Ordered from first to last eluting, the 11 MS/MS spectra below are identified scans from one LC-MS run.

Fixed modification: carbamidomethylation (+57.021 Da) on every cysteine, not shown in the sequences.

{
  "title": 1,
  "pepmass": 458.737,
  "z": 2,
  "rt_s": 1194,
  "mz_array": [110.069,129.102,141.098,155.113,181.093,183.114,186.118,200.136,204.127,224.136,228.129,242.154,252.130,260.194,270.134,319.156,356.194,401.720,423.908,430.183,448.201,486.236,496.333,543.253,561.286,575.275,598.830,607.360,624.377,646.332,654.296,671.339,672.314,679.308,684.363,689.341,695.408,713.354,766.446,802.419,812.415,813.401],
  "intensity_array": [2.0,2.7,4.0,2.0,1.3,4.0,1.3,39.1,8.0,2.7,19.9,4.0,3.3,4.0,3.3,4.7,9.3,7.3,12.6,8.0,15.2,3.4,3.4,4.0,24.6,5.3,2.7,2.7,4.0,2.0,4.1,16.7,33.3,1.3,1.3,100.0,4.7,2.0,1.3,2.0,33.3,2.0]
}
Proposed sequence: NIQLEDGK
Chance of being right: 99%
PTMs: none
Explained peaks:
204.127: y(2)
319.156: y(3)
448.201: y(4)
561.286: y(5)
689.341: y(6)
802.419: y(7)
401.720: y(7)^2+
228.129: b(2)
356.194: b(3)
713.354: b(6)
129.102: y(1)-H2O
430.183: y(4)-H2O
543.253: y(5)-H2O
671.339: y(6)-H2O
672.314: y(6)-NH3
200.136: a(2)

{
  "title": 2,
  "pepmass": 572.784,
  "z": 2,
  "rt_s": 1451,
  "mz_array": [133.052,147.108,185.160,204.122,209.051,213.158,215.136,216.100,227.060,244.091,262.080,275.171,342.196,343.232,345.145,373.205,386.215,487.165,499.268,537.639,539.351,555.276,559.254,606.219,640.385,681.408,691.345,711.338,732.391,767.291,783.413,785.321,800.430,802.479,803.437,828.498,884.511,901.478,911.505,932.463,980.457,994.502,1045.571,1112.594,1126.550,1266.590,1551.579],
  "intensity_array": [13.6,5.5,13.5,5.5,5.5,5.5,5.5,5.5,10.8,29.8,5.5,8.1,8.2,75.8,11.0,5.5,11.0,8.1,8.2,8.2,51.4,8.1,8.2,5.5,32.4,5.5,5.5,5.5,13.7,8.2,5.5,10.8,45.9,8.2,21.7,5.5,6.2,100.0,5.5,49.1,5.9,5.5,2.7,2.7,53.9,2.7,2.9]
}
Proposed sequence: DQTCTPVPVK
Chance of being right: 99%
PTMs: only the fixed ones
Explained peaks:
147.108: y(1)
343.232: y(3)
539.351: y(5)
800.430: y(7)
901.478: y(8)
244.091: b(2)
345.145: b(3)
606.219: b(5)
783.413: y(7)-NH3
227.060: b(2)-NH3
487.165: b(4)-H2O
785.321: b(7)-NH3
980.457: b(9)-H2O
216.100: a(2)
262.080: int. TC

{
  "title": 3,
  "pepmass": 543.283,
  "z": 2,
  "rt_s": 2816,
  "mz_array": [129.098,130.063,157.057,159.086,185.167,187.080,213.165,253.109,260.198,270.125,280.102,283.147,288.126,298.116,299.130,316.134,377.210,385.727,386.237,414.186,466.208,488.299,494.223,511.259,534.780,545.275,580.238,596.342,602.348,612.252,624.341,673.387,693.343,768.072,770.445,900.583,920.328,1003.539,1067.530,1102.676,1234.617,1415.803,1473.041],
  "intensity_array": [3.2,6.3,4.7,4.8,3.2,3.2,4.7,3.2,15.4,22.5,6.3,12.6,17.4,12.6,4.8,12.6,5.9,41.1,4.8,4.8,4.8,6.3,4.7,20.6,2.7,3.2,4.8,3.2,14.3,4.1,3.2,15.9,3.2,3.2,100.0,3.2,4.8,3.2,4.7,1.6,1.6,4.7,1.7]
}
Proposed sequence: EWPANLDLK
Chance of being right: 99%
PTMs: none
Explained peaks:
260.198: y(2)
488.299: y(4)
602.348: y(5)
673.387: y(6)
770.445: y(7)
385.727: y(7)^2+
316.134: b(2)
377.210: y(7)-NH3^2+
298.116: b(2)-H2O
466.208: b(4)-H2O
580.238: b(5)-H2O
693.343: b(6)-H2O
288.126: a(2)
534.780: p-NH3^2+
511.259: int. PANLD
624.341: int. PANLDL

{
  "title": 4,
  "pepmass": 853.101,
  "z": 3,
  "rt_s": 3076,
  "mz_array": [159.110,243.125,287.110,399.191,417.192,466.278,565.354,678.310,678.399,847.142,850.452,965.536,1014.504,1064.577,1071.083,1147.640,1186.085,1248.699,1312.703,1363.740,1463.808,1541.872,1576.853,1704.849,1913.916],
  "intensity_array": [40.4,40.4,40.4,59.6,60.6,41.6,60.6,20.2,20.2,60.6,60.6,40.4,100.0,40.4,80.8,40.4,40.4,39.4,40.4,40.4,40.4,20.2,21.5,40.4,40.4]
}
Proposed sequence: SVTELNGDTITNTM(ox)TLGDIVYKR
Chance of being right: 90%
PTMs: oxidation on M14
Explained peaks:
466.278: y(3)
565.354: y(4)
850.452: y(7)
1064.577: y(9)
1312.703: y(11)
1913.916: y(17)
1014.504: y(18)^2+
1071.083: y(19)^2+
1186.085: y(21)^2+
417.192: b(4)
1147.640: y(10)-CH4SO
1248.699: y(11)-CH4SO
1576.853: y(14)-CH4SO
399.191: b(4)-H2O
159.110: a(2)

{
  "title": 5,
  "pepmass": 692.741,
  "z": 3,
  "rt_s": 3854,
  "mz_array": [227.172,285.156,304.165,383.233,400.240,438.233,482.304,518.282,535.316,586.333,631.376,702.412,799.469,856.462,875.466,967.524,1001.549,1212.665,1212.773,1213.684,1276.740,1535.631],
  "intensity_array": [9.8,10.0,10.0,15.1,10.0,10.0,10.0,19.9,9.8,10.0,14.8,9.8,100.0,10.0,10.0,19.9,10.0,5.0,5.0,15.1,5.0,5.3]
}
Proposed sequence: LGIPATIVVPNTTPALTIER
Chance of being right: 90%
PTMs: none
Explained peaks:
304.165: y(2)
518.282: y(4)
631.376: y(5)
702.412: y(6)
799.469: y(7)
400.240: y(7)^2+
1001.549: y(9)
1212.665: y(11)
535.316: b(6)-H2O
383.233: int. IPAT
482.304: int. PATIV

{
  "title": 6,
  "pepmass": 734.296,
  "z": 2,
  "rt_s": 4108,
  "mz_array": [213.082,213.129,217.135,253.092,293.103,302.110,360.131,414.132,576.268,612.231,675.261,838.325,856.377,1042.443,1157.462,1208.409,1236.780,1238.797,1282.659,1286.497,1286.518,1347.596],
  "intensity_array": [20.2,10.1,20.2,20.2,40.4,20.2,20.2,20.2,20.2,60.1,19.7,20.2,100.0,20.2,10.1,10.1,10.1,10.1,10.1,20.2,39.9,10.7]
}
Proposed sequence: DHPDFPFWDEY
Chance of being right: 99%
PTMs: none
Explained peaks:
253.092: b(2)
612.231: b(5)
856.377: b(7)
1042.443: b(8)
1157.462: b(9)
1286.518: b(10)
293.103: y(2)-H2O
838.325: b(7)-H2O
302.110: int. WD

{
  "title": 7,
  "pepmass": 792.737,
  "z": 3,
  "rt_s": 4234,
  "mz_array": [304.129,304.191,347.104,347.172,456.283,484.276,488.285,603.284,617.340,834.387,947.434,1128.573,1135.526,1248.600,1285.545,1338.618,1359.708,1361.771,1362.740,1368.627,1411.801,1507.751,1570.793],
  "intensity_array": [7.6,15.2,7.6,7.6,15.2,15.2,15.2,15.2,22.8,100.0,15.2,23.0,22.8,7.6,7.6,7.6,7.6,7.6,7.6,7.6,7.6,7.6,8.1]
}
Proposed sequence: EGLALINGTQMITSLGCEALER
Chance of being right: 90%
PTMs: only the fixed ones
Explained peaks:
488.285: y(4)
617.340: y(5)
834.387: y(7)
947.434: y(8)
1135.526: y(10)
1248.600: y(11)
1507.751: y(13)
484.276: b(5)
1128.573: b(11)
456.283: a(5)
347.104: int. GCE

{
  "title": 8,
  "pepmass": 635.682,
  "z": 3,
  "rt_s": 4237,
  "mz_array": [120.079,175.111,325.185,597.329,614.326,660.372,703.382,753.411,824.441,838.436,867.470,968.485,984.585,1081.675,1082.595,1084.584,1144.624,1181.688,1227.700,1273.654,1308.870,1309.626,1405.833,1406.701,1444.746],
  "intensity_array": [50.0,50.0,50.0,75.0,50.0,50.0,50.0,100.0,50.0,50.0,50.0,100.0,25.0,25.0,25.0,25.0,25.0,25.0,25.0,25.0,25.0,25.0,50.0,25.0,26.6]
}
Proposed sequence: VLWTPQVLTNGVQFFR
Chance of being right: 90%
PTMs: none
Explained peaks:
175.111: y(1)
753.411: y(6)
867.470: y(7)
968.485: y(8)
703.382: y(12)^2+
597.329: b(5)
824.441: b(7)
838.436: y(14)-NH3^2+
325.185: int. PQV
120.079: Imm-F

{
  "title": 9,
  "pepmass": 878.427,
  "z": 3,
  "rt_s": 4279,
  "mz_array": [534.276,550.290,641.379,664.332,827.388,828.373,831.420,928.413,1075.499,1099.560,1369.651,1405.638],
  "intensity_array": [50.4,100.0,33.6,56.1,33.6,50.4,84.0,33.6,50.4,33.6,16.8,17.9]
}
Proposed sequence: YAIGEPTVPSTLAEEFTYNPFMR
Chance of being right: 90%
PTMs: none
Explained peaks:
550.290: y(4)
664.332: y(5)
827.388: y(6)
928.413: y(7)
1075.499: y(8)
534.276: b(5)
831.420: b(8)

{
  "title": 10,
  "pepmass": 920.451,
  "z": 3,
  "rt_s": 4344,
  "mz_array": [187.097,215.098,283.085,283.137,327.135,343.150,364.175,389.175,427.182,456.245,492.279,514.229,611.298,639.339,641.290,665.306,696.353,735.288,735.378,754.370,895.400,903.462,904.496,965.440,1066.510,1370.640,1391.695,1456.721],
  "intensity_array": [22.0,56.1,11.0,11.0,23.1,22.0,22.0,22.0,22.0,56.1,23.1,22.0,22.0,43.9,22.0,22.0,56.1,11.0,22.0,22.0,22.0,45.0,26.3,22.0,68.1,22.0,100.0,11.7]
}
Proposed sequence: DVQLSGPGGSVQDGAPDLYTYFTMLK
Chance of being right: 90%
PTMs: none
Explained peaks:
492.279: y(4)
639.339: y(5)
903.462: y(7)
1066.510: y(8)
1391.695: y(11)
696.353: y(11)^2+
215.098: b(2)
343.150: b(3)
456.245: b(4)
754.370: b(8)

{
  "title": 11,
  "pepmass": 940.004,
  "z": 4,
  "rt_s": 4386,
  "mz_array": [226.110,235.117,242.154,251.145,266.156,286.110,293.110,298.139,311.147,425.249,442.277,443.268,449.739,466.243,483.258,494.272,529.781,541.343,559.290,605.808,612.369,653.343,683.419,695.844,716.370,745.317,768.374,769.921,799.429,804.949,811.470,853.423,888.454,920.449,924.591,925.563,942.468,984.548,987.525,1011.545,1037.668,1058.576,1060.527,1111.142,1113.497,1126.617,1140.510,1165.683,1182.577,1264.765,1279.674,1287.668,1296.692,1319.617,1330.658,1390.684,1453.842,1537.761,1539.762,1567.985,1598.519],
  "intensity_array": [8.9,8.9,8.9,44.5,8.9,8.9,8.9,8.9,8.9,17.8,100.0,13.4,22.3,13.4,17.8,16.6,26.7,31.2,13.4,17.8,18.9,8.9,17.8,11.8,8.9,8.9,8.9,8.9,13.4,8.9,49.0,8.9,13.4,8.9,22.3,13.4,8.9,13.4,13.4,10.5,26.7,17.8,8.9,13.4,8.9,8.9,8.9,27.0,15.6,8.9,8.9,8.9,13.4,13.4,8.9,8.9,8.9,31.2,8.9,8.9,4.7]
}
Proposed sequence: LHPAPEATVAATCAFPSVQAAVDSTVQILQAAVPVAR
Chance of being right: 90%
PTMs: only the fixed ones
Explained peaks:
442.277: y(4)
541.343: y(5)
612.369: y(6)
683.419: y(7)
811.470: y(8)
924.591: y(9)
1037.668: y(10)
1165.683: y(11)
1264.765: y(12)
251.145: b(2)
716.370: b(7)
987.525: b(10)
494.272: b(10)^2+
1058.576: b(11)
529.781: b(11)^2+
1319.617: b(13)
1390.684: b(14)
695.844: b(14)^2+
1537.761: b(15)
1296.692: b(26)^2+
425.249: y(4)-NH3
799.429: b(8)-H2O
449.739: b(9)-H2O^2+
1287.668: b(26)-H2O^2+
235.117: int. HP
242.154: int. QI
298.139: int. APE
483.258: int. PSVQA

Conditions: Digested with trypsin.